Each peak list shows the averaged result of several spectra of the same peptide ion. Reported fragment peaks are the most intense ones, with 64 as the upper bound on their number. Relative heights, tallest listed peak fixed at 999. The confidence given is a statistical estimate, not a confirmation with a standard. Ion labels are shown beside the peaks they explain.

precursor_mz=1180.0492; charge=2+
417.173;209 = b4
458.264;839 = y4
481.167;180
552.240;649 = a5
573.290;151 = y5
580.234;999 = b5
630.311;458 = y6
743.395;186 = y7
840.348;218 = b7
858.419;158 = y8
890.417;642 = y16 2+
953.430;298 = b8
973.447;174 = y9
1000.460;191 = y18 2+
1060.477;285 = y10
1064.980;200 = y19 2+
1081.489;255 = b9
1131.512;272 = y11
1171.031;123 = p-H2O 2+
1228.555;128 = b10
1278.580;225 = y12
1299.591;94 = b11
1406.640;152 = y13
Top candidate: MVEGYPYLQFASDDIGDPSVR
Confidence in the match: 0.99
Formula: C105H155N25O35S | Calculated monoisotopic mass: 2358.0838 Da | Stretches of unproven order: M1-V2, P6-Y7, P18-R21

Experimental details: Species: Zea mays. The experiment used CID for fragmentation.